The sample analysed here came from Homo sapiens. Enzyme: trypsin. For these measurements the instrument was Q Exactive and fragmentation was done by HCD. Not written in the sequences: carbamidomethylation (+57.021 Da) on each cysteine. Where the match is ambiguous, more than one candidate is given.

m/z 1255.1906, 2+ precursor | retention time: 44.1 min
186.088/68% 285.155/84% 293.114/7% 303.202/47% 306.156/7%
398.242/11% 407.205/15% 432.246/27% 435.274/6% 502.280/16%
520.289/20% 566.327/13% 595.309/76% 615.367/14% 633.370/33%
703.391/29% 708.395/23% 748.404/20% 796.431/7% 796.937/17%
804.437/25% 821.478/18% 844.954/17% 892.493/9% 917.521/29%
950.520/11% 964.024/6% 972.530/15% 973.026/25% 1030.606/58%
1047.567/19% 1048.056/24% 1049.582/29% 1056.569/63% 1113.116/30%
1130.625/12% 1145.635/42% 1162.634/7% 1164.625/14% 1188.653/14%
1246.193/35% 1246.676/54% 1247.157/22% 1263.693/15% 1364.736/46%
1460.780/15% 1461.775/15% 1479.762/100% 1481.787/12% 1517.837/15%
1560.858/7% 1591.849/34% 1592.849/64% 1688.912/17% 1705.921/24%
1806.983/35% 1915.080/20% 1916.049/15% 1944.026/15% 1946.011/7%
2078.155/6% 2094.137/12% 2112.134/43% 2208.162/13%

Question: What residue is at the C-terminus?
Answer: It is lysine (K).

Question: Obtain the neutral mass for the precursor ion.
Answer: (m/z − 1.00728) × 2 = 2508.367 Da.

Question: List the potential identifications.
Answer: GQVLPAHTLLN(+0.98)TVDVELIYEGVK
Estimated confidence: high
Could also be: -

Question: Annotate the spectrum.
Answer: {"y13": 1479.76, "b3": 285.16, "y5": 595.31, "b2": 186.09, "y14": 1592.85, "y19++": 1056.57, "b10": 1030.61, "b12": 1246.68, "y3": 303.20, "y12": 1364.74, "y19": 2112.13, "b11": 1145.64, "y16": 1806.98, "p-H2O++": 1246.19, "int(PAHTLL)": 633.37, "y20++": 1113.12, "b9": 917.52, "y9": 1049.58, "b7": 703.39, "y4": 432.25, "b8": 804.44, "y17++ iso1": 973.03, "y19-NH3++": 1048.06, "y15": 1705.92, "y6": 708.40, "b18": 1915.08, "int(PAHTL)": 520.29, "y19-H2O++": 1047.57, "y7": 821.48, "y14++": 796.94, "b16": 1688.91, "b16++": 844.95, "y11": 1263.69, "y13-H2O": 1461.78, "y17++": 972.53, "b14": 1460.78, "int(PAHT)": 407.21, "y17": 1944.03, "y10": 1164.63, "y20-NH3": 2208.16, "b6": 566.33, "y19-H2O": 2094.14, "b4": 398.24, "y8": 950.52, "b17-H2O++": 892.49, "y21++": 1162.63, "int(YE)": 293.11, "int(PAH)": 306.16, "y17-NH3++": 964.02, "b19": 2078.16}

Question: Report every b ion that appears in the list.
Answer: b2, b3, b4, b6, b7, b8, b9, b10, b11, b12, b14, b16, b18 and b19.

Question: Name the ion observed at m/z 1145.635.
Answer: m/z 1145.635 is assigned as b11, that is, the first 11 residues (GQVLPAHTLLN), charge 1+.